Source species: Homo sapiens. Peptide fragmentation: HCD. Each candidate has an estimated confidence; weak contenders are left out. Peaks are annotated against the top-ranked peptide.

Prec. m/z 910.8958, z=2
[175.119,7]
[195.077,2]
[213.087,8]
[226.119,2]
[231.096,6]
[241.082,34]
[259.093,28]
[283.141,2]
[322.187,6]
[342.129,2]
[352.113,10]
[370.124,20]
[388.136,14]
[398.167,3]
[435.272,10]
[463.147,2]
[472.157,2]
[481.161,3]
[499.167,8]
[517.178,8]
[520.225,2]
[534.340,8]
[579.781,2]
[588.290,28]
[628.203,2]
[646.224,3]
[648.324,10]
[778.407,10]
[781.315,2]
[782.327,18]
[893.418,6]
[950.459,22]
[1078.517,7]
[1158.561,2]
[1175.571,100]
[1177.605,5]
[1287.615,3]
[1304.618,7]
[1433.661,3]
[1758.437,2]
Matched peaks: y10 (1175.571), b2-H2O (241.082), b2 (259.093), y10^2 (588.290), y8 (950.459), b3-H2O (370.124), b3 (388.136), y3 (435.272), y6 (778.407), y4 (534.340), b4-H2O (499.167), b4 (517.178), y11 (1304.618), y9 (1078.517), y1 (175.119), a2 (231.096), y2 (322.187), y12 (1433.661), int. PQGD (398.167), b5 (646.224), int. PQ (226.119), y10-NH3^2 (579.781), int. PQG (283.141)
Interpretation: EEEEEPQGDEDVLFR (0.99)
Modifications: none
Calculated monoisotopic mass: 1819.7748 Da
Share of listed intensity explained: 80%
Source protein: Mucosal addressin cell adhesion molecule 1 (MADCAM1, Q13477)
Residues: 170-184
Taxon: Homo sapiens
Residues whose order the peaks leave open: G8-D9, E10-D11